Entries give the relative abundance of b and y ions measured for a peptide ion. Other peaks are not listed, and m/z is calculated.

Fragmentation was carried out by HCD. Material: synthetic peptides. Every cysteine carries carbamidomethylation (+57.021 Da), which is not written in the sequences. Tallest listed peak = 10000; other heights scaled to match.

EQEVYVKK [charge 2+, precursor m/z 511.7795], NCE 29
147.113|6797 "y1";
258.108|1464 "b2";
275.208|5596 "y2";
374.276|3733 "y3";
537.340|9897 "y4";
636.408|5332 "y5";
765.451|10000 "y6";
876.446|1227 "b7"

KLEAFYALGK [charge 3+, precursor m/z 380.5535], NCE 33
147.113|5540 "y1";
159.113|441 "y3^2+";
204.134|10000 "y2";
242.186|1205 "b2";
317.218|4437 "y3";
371.229|1307 "b3";
388.255|5204 "y4";
442.266|2852 "b4";
551.319|1648 "y5";
589.334|2813 "b5";
752.398|617 "b6"

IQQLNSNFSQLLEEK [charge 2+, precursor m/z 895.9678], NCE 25
147.113|718 "y1";
242.150|7754 "b2";
276.155|1888 "y2";
370.208|7197 "b3";
405.198|3379 "y3";
483.293|2258 "b4";
518.282|2979 "y4";
597.336|1019 "b5";
631.366|2047 "y5";
654.825|224 "y11^2+";
684.367|494 "b6";
711.367|138 "y12^2+";
759.425|1129 "y6";
775.396|4607 "y13^2+";
798.410|302 "b7";
839.426|1877 "y14^2+";
846.457|3403 "y7";
945.479|665 "b8";
993.525|2527 "y8";
1032.511|359 "b9";
1107.568|2732 "y9";
1160.569|419 "b10";
1194.600|5264 "y10";
1273.654|928 "b11";
1308.643|10000 "y11";
1386.738|657 "b12";
1421.727|6318 "y12";
1549.786|6372 "y13";
1644.823|177 "b14"

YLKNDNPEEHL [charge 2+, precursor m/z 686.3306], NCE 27
269.161|2390 "y2";
277.155|1034 "b2";
398.203|869 "y3";
405.250|396 "b3";
548.257|10000 "y9^2+";
604.799|2433 "y10^2+";
620.783|3464 "b10^2+";
624.299|3081 "y5";
634.320|1213 "b5";
738.342|2056 "y6";
748.362|1699 "b6";
853.369|1461 "y7";
967.412|6099 "y8";
1095.506|3765 "y9";
1103.500|2114 "b9"

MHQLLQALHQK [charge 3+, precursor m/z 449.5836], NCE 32
147.113|4617 "y1";
206.619|685 "y3^2+";
263.161|591 "y4^2+";
269.107|8916 "b2";
275.171|2054 "y2";
298.679|487 "y5^2+";
397.165|10000 "b3";
412.230|6318 "y3";
510.249|9595 "b4";
525.314|3008 "y4";
596.352|5156 "y5";
623.333|3455 "b5";
724.410|2688 "y6";
751.392|733 "b6";
837.494|864 "y7"

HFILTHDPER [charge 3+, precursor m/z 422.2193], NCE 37
175.119|3628 "y1";
201.111|121 "y3^2+";
285.135|3899 "b2";
304.162|356 "y2";
306.679|32 "b5^2+";
327.154|991 "y5^2+";
375.208|72 "b6^2+";
377.678|329 "y6^2+";
398.219|1786 "b3";
401.214|10000 "y3";
432.722|128 "b7^2+";
434.220|102 "y7^2+";
490.762|23 "y8^2+";
511.303|497 "b4";
516.241|808 "y4";
612.350|223 "b5";
653.300|389 "y5";
754.348|429 "y6";
867.432|327 "y7";
980.516|28 "y8"

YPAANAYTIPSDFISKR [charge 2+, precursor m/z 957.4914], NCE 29
175.119|947 "y1";
261.123|1163 "b2";
303.214|149 "y2";
332.160|1120 "b3";
390.246|309 "y3";
403.198|875 "b4";
503.330|116 "y4";
517.241|829 "b5";
588.278|1582 "b6";
650.398|1334 "y5";
751.341|512 "b7";
756.396|206 "y13^2+";
765.425|96 "y6";
791.915|328 "y14^2+";
827.433|200 "y15^2+";
875.960|1154 "y16^2+";
949.510|10000 "y8";
965.473|670 "b9";
1062.594|1802 "y9";
1163.642|3372 "y10";
1264.584|151 "b12";
1326.705|2871 "y11";
1397.742|1315 "y12";
1511.785|1411 "y13";
1582.822|659 "y14";
1653.859|785 "y15"

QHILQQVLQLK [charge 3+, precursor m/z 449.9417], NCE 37
147.113|3921 "y1";
246.650|493 "b4^2+";
251.173|210 "y4^2+";
260.197|6016 "y2";
266.125|5654 "b2";
310.679|803 "b5^2+";
379.209|10000 "b3";
388.255|1990 "y3";
424.243|412 "b7^2+";
492.293|3145 "b4";
501.340|6899 "y4";
600.408|2808 "y5";
620.352|1600 "b5";
728.466|538 "y6";
748.410|607 "b6"

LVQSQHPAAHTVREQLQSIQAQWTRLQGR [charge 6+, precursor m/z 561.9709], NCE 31
175.119|167 "y1";
213.160|1273 "b2";
232.140|89 "y2";
341.218|249 "b3";
365.720|377 "y6^2+";
415.227|80 "y10^3+";
431.233|131 "b8^2+";
458.759|1759 "y7^2+";
473.283|96 "y4";
522.789|1120 "y8^2+";
558.307|3726 "y9^2+";
562.313|10000 "y14^3+";
599.324|309 "b16^3+";
604.999|249 "y15^3+";
622.336|6929 "y10^2+";
642.010|640 "b17^3+";
671.020|795 "b18^3+";
678.878|745 "y11^2+";
693.368|177 "b6";
713.389|153 "b13^2+";
722.394|1819 "y12^2+";
733.070|273 "y18^3+";
766.752|697 "y19^3+";
777.910|173 "b14^2+";
786.424|370 "y13^2+";
812.439|247 "y20^3+";
836.118|294 "y21^3+";
841.940|315 "b15^2+";
842.966|237 "y14^2+";
892.148|648 "y23^3+";
898.482|126 "b16^2+";
962.511|217 "b17^2+";
1006.027|258 "b18^2+"

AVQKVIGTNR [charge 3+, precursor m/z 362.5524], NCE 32
171.113|1454 "b2";
175.119|2275 "y1";
289.162|925 "y2";
299.171|754 "b3";
320.213|277 "b6^2+";
390.210|855 "y3";
394.243|282 "y7^2+";
427.266|331 "b4";
447.231|10000 "y4";
526.335|1176 "b5";
560.315|7495 "y5";
659.383|6724 "y6";
787.478|1378 "y7"

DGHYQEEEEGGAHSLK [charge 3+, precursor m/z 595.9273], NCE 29
147.113|1849 "y1";
173.056|51 "b2";
242.648|589 "y4^2+";
260.197|656 "y2";
278.166|238 "y5^2+";
301.122|493 "b5^2+";
306.677|1080 "y6^2+";
310.115|3853 "b3";
335.188|3706 "y7^2+";
347.229|2102 "y3";
365.643|1001 "b6^2+";
399.709|1287 "y8^2+";
430.164|1741 "b7^2+";
464.230|771 "y9^2+";
473.178|2026 "b4";
484.288|1537 "y4";
494.686|1154 "b8^2+";
528.751|345 "y10^2+";
555.325|814 "y5";
559.207|422 "b9^2+";
587.718|152 "b10^2+";
593.273|268 "y11^2+";
601.237|3845 "b5";
612.346|2317 "y6";
616.229|86 "b11^2+";
657.302|460 "y12^2+";
669.368|10000 "y7";
720.277|566 "b13^2+";
730.279|4829 "b6";
738.834|851 "y13^2+";
763.793|458 "b14^2+";
798.410|4441 "y8";
820.335|229 "b15^2+";
859.322|4048 "b7";
927.453|1877 "y9";
988.364|2678 "b8";
1056.496|384 "y10";
1117.407|396 "b9";
1185.538|199 "y11";
1231.450|130 "b11";
1302.487|79 "b12"

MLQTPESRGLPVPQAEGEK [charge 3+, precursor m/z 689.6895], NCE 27
147.113|326 "y1";
245.132|2238 "b2";
333.177|381 "y3";
373.190|1652 "b3";
379.688|1543 "y7^2+";
429.222|236 "y8^2+";
462.219|145 "y4";
472.237|90 "b8^2+";
474.238|1062 "b4";
477.748|735 "y9^2+";
500.748|304 "b9^2+";
533.257|295 "y5";
557.290|550 "b10^2+";
605.816|371 "b11^2+";
655.350|181 "b12^2+";
661.315|176 "y6";
684.367|1741 "y13^2+";
748.889|142 "y14^2+";
758.368|4861 "y7";
797.415|10000 "y15^2+";
847.939|6772 "y16^2+";
857.436|261 "y8";
911.968|6890 "y17^2+";
954.489|2610 "y9";
968.510|1300 "y18^2+";
1000.488|245 "b9";
1113.572|1183 "b10";
1309.693|237 "b12"

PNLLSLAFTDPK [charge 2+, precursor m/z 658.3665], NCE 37
147.113|1548 "y1";
212.103|8379 "b2";
244.166|10000 "y2";
325.187|4722 "b3";
359.193|397 "y3";
396.219|32 "y7^2+";
438.271|573 "b4";
460.240|629 "y4";
525.303|240 "b5";
607.309|779 "y5";
638.387|128 "b6";
678.346|917 "y6";
709.424|187 "b7";
791.430|426 "y7";
856.493|44 "b8";
878.462|1595 "y8";
957.540|497 "b9";
991.546|838 "y9";
1072.567|213 "b10";
1104.630|407 "y10";
1218.673|236 "y11"